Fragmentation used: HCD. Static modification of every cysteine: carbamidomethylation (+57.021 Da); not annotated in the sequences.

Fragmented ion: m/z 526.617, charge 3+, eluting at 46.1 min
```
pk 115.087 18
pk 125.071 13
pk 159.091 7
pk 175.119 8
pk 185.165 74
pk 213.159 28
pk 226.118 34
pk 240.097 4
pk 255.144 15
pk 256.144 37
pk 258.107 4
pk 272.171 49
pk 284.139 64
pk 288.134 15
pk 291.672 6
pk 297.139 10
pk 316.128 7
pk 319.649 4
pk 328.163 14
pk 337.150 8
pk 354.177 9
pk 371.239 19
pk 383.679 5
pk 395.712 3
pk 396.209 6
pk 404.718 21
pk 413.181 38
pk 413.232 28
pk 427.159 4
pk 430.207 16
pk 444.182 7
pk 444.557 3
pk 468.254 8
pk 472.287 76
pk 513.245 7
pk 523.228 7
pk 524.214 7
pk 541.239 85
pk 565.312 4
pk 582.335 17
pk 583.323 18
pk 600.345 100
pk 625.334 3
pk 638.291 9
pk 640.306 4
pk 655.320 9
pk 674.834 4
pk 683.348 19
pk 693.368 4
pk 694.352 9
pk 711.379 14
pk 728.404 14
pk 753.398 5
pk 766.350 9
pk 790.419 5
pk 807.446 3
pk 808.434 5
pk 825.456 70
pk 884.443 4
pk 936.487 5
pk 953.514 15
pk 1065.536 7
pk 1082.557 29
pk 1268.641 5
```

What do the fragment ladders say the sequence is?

The neutral mass of the precursor (m/z 526.617, 3+) is 1576.829 Da.

y series, reading in from the C-terminus, initial value water plus a proton (19.018):
y1 175.119: +156.101 = R
y2 272.171: +97.052 = P
y3 371.239: +99.068 = V
y4 472.287: +101.048 = T
y5 600.345: +128.058 = Q
y6 728.404: +128.059 = Q
y7 825.456: +97.052 = P
y8 953.514: +128.058 = Q
y9 1082.557: +129.043 = E
y10 1268.641: +186.084 = W
From the last y ion to the whole peptide (MH+): 309.20 = an unresolved gap

For the b series, read from the N-terminus and start from a proton (1.007):
b2 213.159: +212.152 = a gap that could be L/I + V
b(n) 625.334: +412.175 = an unresolved gap
b(n) 753.398: +128.064 = Q

The complement of y 1268.641 lies 97.04 from b 213.159: P

Sequence with mass gaps: [212.152 Da]PWEQPQQTVPR.

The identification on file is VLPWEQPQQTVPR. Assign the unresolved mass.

212.152 Da is VL, whose residues add up to 212.152.
Peptide mass: 1576.836 Da (calculated).

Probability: 99%
Peak identities: y5 = 600.35, internal-PWEQ = 541.24, y4 = 472.29, a2 = 185.17, y7 = 825.46, internal-PW = 284.14, y2 = 272.17, internal-PWE = 413.18, internal-PW-CO = 256.14, internal-QP = 226.12, y9 = 1082.56, b2 = 213.16, y7++ = 413.23, y7-NH3++ = 404.72, y3 = 371.24, y11++ = 683.35, y5-NH3 = 583.32, y5-H2O = 582.34, y8 = 953.51, internal-WE-CO = 288.13, y2-NH3 = 255.14, y6-NH3 = 711.38, y6 = 728.40, internal-QPQ = 354.18, internal-PWEQP = 638.29, internal-PWEQPQ = 766.35, y1 = 175.12, y8-H2O++ = 468.25, W immonium = 159.09, y9-NH3 = 1065.54, internal-WE = 316.13, y5-H2O++ = 291.67, y10 = 1268.64, y8-NH3 = 936.49, y7-NH3 = 808.43, b6 = 753.40, internal-EQ = 258.11, internal-EQ-H2O = 240.10, y11-NH3++ = 674.83, y7-H2O = 807.45, b5 = 625.33